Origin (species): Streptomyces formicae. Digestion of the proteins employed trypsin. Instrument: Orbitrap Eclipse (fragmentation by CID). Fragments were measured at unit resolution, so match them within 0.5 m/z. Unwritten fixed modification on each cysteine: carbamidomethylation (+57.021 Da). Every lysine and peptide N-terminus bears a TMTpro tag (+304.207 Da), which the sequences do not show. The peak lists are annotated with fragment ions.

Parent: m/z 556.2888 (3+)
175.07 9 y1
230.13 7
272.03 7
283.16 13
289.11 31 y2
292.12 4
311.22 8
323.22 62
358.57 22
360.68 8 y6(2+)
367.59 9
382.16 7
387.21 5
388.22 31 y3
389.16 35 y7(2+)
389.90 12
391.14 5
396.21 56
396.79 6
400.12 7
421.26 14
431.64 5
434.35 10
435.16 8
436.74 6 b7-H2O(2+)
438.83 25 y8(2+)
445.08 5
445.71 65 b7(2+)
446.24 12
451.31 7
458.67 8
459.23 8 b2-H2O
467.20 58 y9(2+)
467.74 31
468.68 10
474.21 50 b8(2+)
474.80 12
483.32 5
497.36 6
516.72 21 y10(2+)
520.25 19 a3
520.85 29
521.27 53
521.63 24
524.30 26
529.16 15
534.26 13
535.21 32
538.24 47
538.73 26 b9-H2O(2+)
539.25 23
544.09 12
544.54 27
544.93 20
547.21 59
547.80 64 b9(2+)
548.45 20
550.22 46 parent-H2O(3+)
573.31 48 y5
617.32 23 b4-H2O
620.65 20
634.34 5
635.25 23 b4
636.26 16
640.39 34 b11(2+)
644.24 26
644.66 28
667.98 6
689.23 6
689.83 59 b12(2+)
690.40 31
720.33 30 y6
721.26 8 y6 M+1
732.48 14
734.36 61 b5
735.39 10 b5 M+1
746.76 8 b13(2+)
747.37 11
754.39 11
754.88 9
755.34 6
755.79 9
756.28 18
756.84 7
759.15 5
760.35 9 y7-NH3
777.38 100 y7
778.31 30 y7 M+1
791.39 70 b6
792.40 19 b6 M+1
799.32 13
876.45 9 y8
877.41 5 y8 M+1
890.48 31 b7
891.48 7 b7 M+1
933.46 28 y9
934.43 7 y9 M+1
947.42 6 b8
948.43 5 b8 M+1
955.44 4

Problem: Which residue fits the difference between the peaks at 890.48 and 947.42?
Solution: They sit 56.94 apart, and that matches glycine (G) (residue mass 57.02).

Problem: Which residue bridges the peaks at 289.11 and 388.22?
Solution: Gap: 99.11 | Match: valine (V) | Residue mass: 99.07

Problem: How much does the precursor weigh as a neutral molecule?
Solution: 1665.845 Da, the result of (m/z minus 1.00728) times 3.

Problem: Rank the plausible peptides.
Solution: DGASVGVGM[Oxidation]GQVNR (very high)

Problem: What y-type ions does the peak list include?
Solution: y1, y2, y3, y5, y6, y7, y8, y9 and y10.

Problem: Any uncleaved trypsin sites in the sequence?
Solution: Count: 0.

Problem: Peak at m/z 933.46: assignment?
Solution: The signal at m/z 933.46 is annotated y9: the last 9 residues (GVGMGQVNR), charge 1+.